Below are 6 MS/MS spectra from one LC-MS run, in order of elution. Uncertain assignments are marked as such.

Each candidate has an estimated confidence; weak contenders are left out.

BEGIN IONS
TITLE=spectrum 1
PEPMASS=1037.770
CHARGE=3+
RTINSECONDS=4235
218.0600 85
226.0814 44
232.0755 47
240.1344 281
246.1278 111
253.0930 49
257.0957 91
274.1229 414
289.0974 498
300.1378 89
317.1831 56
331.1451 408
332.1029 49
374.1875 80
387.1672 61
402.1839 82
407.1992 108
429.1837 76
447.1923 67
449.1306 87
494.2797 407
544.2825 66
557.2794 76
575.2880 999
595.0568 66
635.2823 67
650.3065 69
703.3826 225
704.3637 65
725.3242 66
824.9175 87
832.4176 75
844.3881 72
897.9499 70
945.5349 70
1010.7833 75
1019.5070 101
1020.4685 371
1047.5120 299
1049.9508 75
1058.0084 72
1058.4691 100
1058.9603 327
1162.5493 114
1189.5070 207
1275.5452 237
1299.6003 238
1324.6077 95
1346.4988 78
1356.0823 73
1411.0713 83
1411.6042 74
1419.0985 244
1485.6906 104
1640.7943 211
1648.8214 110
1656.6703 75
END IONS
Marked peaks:
mz,ion
407.20,y3
575.29,y5
703.38,y6
832.42,y7
1047.51,y9
1162.55,y10
1299.60,y11
650.31,y11^2
1485.69,y12
1058.47,y18^2
1189.51,y20^2
1419.10,y25^2
274.12,b2
331.15,b3
402.18,b4
557.28,y5-18
1049.95,y18-17^2
246.13,a2
374.19,a4
218.06,internal C[+57.0215]G
232.08,internal AC[+57.0215]
253.09,internal HD
289.10,internal C[+57.0215]GA
300.14,internal PAM
332.10,internal C[+57.0215]GN
429.18,internal PAME
449.13,internal C[+57.0215]GAC[+57.0215]
Sequence: LC[+57.0215]GAC[+57.0215]GNFDGDQTNDWHDSQEKPAMEK as its M+1 isotope (85%)
Mods: carbamidomethylation on C2 and carbamidomethylation on C5; Protein: IgGFc-binding protein (FCGBP, Q9Y6R7); Protein's organism: Homo sapiens

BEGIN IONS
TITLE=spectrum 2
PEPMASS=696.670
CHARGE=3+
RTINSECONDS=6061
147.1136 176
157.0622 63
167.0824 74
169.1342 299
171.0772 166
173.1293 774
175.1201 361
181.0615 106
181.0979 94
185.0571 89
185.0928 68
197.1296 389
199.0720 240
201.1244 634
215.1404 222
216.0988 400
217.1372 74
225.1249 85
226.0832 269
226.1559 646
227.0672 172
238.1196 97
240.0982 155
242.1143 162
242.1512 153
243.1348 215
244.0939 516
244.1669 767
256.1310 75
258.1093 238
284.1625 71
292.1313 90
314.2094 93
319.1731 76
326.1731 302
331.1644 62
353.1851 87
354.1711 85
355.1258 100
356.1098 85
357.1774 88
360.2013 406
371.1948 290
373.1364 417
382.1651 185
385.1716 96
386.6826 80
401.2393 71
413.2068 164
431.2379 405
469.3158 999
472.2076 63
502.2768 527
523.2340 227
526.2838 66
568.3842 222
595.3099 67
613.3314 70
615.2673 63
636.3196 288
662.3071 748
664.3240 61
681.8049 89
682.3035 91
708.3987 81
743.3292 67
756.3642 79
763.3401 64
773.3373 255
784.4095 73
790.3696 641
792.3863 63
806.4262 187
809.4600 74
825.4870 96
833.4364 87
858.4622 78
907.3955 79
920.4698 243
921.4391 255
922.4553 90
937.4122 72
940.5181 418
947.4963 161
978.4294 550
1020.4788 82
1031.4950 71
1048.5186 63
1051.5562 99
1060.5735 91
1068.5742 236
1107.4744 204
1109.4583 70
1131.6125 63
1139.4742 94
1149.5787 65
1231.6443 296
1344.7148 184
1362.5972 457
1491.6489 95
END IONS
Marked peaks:
mz,ion
147.11,y1
244.17,y2
469.32,y4
568.38,y5
825.49,y7
940.52,y8
1068.57,y9
1231.64,y10
1344.71,y11
244.09,b2
373.14,b3
615.27,b5
743.33,b6
226.16,y2-18
1051.56,y9-17
526.28,y9-17^2
226.08,b2-18
227.07,b2-17
355.13,b3-18
356.11,b3-17
216.10,a2
326.17,internal EVP
353.19,internal LEQ-18
357.18,internal QEV
371.19,internal LEQ
472.21,internal DQEV
Sequence: NEELEQLYQDQEVPKPK as its M+1 isotope (70%); NEELEQ[+0.9840]LYQDQEVPKPK (20%)
The 1 Da shift has two readings: isotope or deamidation.
Protein: Pyridoxine-5'-phosphate oxidase (PNPO, Q9NVS9); Protein's organism: Homo sapiens

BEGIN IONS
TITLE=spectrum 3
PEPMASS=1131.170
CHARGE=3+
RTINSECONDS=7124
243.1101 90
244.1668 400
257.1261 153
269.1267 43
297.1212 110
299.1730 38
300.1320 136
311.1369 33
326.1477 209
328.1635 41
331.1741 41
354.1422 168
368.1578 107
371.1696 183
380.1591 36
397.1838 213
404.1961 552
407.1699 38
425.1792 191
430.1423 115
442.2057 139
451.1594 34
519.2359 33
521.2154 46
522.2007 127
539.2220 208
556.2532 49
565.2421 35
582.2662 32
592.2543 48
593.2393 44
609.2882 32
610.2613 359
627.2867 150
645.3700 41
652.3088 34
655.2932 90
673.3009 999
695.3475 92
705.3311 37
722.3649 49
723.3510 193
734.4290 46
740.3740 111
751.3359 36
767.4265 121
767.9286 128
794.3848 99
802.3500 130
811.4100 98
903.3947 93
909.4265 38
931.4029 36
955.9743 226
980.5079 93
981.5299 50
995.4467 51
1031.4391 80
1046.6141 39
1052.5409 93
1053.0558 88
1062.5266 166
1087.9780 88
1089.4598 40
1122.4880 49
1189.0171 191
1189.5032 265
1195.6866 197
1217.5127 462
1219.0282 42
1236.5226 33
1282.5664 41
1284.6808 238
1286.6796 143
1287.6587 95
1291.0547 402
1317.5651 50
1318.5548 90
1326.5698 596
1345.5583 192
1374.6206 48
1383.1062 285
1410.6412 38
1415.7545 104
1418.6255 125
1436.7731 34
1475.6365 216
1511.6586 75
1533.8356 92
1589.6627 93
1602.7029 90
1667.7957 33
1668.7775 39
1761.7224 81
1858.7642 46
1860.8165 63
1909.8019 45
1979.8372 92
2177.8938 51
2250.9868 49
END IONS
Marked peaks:
mz,ion
244.17,y2
404.20,y3
673.30,y6
802.35,y7
903.39,y8
1031.44,y10
1345.56,y13
751.34,y14^2
1602.70,y15
1860.82,y17
1087.98,y19^2
1189.02,y21^2
1217.51,y22^2
1291.05,y23^2
1326.57,y24^2
1383.11,y25^2
1418.63,y26^2
1475.64,y27^2
300.13,b4
371.17,b5
442.21,b6
556.25,b7
627.29,b8
740.37,b9
811.41,b10
655.29,y6-18
1122.49,y20-18^2
1317.57,y24-18^2
354.14,b5-17
425.18,b6-17
539.22,b7-17
610.26,b8-17
722.36,b9-18
723.35,b9-17
794.38,b10-17
1236.52,b25-17^2
243.11,internal GGQ
257.13,internal GQA
299.17,internal NAL
328.16,internal GQAA
430.14,internal PGDC[+57.0215]
Sequence: GGGQAANALAFGN[+0.9840]SWQEETRPGC[+57.0215]GATEPGDC[+57.0215]PK (80%); GGGQAANALAFGNSWQ[+0.9840]EETRPGC[+57.0215]GATEPGDC[+57.0215]PK (15%)
The doubt is over which residue is modified.
Protein: IgGFc-binding protein (FCGBP, Q9Y6R7); Protein's organism: Homo sapiens

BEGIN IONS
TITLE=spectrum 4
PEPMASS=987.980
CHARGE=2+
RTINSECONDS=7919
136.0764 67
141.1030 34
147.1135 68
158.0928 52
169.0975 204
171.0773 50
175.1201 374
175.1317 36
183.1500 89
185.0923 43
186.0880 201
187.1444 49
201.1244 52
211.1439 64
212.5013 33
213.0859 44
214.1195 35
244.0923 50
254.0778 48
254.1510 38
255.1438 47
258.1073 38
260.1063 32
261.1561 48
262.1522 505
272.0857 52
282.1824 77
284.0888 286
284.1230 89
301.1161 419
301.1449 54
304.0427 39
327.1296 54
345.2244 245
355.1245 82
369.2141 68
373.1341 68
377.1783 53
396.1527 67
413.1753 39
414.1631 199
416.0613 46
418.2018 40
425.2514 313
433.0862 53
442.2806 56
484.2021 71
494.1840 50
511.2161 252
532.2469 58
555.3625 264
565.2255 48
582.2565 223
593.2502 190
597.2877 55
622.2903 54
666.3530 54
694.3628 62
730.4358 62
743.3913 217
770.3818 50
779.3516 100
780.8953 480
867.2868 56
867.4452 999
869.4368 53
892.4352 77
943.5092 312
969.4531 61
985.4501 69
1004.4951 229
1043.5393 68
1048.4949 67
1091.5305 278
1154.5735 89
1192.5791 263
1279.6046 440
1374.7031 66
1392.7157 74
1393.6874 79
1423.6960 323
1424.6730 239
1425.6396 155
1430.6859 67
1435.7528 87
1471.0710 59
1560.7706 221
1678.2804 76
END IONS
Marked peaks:
mz,ion
175.12,y1
345.22,y3
770.38,y6
867.45,y7
1004.50,y8
1091.53,y9
1192.58,y10
1279.60,y11
1392.72,y12
1560.77,y14
780.90,y14^2
158.09,y1-17
1374.70,y12-18
565.23,b6-18
282.18,internal PAL
284.12,internal DPA
301.12,internal GQD
369.21,internal PALS
413.18,internal STSH
622.29,internal PFYDV
136.08,Y immonium
Sequence: [+43.0058]-AGQDPALSTSHPFYDVAR (99%)
Mods: carbamylation on the N-terminus; Protein: Rho GTPase-activating protein 8 (ARHGAP8, P85298); Protein's organism: Homo sapiens

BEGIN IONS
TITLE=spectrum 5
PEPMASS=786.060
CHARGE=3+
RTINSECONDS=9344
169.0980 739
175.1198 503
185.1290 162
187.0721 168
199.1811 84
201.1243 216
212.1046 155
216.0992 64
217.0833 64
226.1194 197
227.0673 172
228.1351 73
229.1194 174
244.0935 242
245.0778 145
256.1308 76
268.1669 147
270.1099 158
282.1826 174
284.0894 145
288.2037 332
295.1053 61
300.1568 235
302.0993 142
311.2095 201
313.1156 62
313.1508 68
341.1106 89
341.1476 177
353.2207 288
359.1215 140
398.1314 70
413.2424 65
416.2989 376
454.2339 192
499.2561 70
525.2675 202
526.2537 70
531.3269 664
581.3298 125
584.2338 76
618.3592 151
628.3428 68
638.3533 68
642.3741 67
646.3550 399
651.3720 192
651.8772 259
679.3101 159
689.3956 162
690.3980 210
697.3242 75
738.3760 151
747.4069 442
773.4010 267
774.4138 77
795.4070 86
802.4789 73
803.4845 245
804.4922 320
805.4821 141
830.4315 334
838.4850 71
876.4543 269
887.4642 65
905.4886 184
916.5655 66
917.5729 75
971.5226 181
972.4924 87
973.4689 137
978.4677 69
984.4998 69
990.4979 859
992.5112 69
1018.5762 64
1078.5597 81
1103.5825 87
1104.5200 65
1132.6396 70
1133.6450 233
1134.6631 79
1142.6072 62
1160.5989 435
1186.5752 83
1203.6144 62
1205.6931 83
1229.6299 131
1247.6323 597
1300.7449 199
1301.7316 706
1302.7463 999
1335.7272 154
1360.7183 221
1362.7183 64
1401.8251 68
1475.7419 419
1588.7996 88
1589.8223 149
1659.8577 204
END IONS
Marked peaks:
mz,ion
175.12,y1
416.30,y3
531.33,y4
646.36,y5
747.41,y6
876.45,y7
990.50,y8
1103.58,y9
1160.60,y10
1247.63,y11
1360.72,y12
1475.74,y13
738.38,y13^2
1588.80,y14
1659.86,y15
830.43,y15^2
244.09,b3
359.12,b4
584.23,b7
697.32,b8
628.34,y5-18
972.49,y8-18
973.47,y8-17
1229.63,y11-18
341.11,b4-18
398.13,b5-18
679.31,b8-18
978.47,b11-18
216.10,a3
226.12,internal GPA
270.11,internal DGP
282.18,internal PAI
284.09,internal GED-18
300.16,internal AID
302.10,internal GED
341.15,internal DGPA
353.22,internal PAIA
413.24,internal IAID
581.33,internal PAIAID
Sequence: GGEDGPAIAIDLSGINETN[+0.9840]DLKR (99%)
Mods: deamidation on N19; Protein: Plastin-1 (PLS1, Q14651); Protein's organism: Homo sapiens

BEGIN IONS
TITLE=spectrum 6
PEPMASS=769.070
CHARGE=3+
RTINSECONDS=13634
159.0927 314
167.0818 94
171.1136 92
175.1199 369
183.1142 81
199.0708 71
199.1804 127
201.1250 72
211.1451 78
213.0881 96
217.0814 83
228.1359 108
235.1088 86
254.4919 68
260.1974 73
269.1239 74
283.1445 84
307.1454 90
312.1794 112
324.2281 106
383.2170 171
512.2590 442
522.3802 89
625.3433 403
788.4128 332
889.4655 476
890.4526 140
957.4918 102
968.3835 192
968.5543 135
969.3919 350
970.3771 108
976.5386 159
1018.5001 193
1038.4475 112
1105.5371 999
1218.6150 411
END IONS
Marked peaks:
mz,ion
175.12,y1
312.18,y2
383.22,y3
512.26,y4
625.34,y5
788.41,y6
889.47,y7
1018.50,y8
1105.54,y9
1218.62,y10
957.49,b9-17
171.11,internal GL
183.11,internal LS-18
199.07,internal SE-18
201.13,internal LS
217.08,internal SE
228.14,internal VQ
Sequence: TGFRQ[+0.9840]VVQGLLSETYLEAHR (40%); TGFRQVVQ[+0.9840]GLLSETYLEAHR (40%); TGFRQVVQGLLSETYLEAHR as its M+1 isotope (10%)
Protein: DNA replication licensing factor MCM7 (MCM7, P33993); Protein's organism: Homo sapiens

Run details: The sample was obtained from Homo sapiens. Recorded for this sample: material: colon mucosa biopsy (sigmoid); clinical group: healthy control; method: nanoLC C18, Q Exactive Plus, positive DDA, label-free. Cleaved with trypsin. Ions fragmented via HCD.